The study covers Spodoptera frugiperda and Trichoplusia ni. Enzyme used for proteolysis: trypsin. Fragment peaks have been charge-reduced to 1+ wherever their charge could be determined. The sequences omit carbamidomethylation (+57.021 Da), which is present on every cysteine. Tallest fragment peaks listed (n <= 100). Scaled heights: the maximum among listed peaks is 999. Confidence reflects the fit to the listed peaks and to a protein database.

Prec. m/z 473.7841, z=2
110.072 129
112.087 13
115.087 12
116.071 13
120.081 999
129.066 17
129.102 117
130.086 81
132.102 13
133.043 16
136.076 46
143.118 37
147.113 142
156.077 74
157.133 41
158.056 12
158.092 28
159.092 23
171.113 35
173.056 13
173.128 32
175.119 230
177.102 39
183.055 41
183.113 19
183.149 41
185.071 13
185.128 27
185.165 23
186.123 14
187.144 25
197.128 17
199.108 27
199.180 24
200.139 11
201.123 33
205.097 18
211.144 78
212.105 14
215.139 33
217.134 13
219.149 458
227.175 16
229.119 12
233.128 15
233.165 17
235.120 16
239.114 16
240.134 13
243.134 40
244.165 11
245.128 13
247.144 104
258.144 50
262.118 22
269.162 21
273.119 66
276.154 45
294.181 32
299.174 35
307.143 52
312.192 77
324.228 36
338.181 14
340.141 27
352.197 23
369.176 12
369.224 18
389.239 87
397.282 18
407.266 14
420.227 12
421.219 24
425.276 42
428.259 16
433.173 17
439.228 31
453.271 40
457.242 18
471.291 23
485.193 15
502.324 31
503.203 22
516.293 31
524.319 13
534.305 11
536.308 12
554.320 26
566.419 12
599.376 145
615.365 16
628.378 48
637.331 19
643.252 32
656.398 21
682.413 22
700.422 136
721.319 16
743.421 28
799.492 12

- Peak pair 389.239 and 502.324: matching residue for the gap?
  A difference of 113.085 is observed; it matches leucine or isoleucine (L/I), residue mass 113.084.

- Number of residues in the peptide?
  It has 8 residues.

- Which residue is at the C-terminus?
  K (lysine).

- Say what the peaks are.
  147.113: y1 | 276.154: y2 | 389.239: y3 | 502.324: y4 | 599.376: y5 | 700.422: y6 | 799.492: y7 | 247.144: b2 | 129.102: y1-H2O | 130.086: y1-NH3 | 258.144: y2-H2O | 682.413: y6-H2O | 219.149: a2 | 171.113: int TP-CO | 173.128: int VT-CO | 183.113: int VT-H2O | 183.149: int PL-CO | 199.108: int TP | 199.180: int LL-CO | 201.123: int VT | 211.144: int PL | 215.139: int LE-CO | 227.175: int LL | 243.134: int LE | 294.181: int TPL-H2O | 312.192: int TPL | 324.228: int PLL | 425.276: int TPLL | 453.271: int PLLE | 120.081: Imm-F

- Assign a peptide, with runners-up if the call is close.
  {"FVTPLLEK": 0.99}

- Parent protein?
  Ammonium transporter Rh type B (LOC118267745, A0A9R0DMB9, Spodoptera frugiperda), residues 306 to 313; the same sequence is also encoded elsewhere (other genes: 1).

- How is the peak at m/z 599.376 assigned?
  The peak at m/z 599.376 comes from y5, that is, the last 5 residues (PLLEK), charge 1+.

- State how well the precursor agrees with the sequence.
  Using the theoretical m/z of 473.7840, one obtains an error of +0.1 ppm.

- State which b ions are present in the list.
  b2.